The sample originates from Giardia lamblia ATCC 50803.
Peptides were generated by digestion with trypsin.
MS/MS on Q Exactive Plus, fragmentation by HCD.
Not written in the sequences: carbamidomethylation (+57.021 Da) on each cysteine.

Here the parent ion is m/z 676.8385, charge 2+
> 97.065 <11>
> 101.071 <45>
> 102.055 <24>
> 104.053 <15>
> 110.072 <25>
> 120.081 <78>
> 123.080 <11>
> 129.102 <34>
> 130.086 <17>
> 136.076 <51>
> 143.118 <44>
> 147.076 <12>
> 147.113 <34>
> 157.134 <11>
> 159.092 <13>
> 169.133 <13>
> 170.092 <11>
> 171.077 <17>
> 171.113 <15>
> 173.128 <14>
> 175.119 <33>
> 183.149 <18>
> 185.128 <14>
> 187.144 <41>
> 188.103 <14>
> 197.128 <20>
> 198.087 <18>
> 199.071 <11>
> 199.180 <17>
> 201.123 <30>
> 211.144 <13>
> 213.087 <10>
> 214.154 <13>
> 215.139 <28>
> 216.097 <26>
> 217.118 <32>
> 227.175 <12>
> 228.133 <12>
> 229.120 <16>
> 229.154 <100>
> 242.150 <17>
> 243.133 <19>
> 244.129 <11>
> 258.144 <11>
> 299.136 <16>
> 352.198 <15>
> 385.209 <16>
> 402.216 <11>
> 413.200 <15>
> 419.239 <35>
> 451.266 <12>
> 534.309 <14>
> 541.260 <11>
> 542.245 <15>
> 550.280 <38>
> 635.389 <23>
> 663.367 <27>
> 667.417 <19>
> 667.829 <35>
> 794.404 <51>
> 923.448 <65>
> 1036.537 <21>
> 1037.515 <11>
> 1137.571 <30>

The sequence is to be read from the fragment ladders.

Neutral mass 1351.662 Da (precursor m/z 676.8385, 2+).

We read the y series from the C-terminus, starting from water plus a proton (19.018):
y1 175.119: +156.101 = R
y3 419.239: +244.120 = perhaps F + P, or L/I + M (order unknown)
y4 550.280: +131.041 = M
y5 663.367: +113.087 = L/I
y6 794.404: +131.037 = M
y7 923.448: +129.044 = E
y8 1036.537: +113.089 = L/I
y9 1137.571: +101.034 = T
Beyond the last y ion, up to the whole peptide (MH+): 215.10 = perhaps N + T, or Q + S (order unknown)

These singly charged ions give only part of the sequence: {215.10}TLEMLM{244.120}R. L is written for L/I.

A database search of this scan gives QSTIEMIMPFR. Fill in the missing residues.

- QS: calculated 215.091, observed 215.10
- PF: calculated 244.121, observed 244.120
Its calculated mass is 1351.663 Da, and the precursor gives 1351.662.

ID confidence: firm
Marked peaks: 101.071 [a1], 102.055 [immonium E], 104.053 [immonium M], 120.081 [immonium F], 175.119 [y1], 187.144 [int(TI-CO)], 188.103 [a2], 197.128 [int(TI-H2O)], 198.087 [b2-H2O], 199.071 [b2-NH3], 215.139 [int(TI)], 216.097 [b2], 243.133 [int(IE)], 299.136 [b3-H2O], 402.216 [y3-NH3], 413.200 [b4-NH3], 419.239 [y3], 541.260 [b5-H2O], 542.245 [b5-NH3], 550.280 [y4], 663.367 [y5], 667.829 [prec-H2O++], 794.404 [y6], 923.448 [y7], 1036.537 [y8], 1137.571 [y9]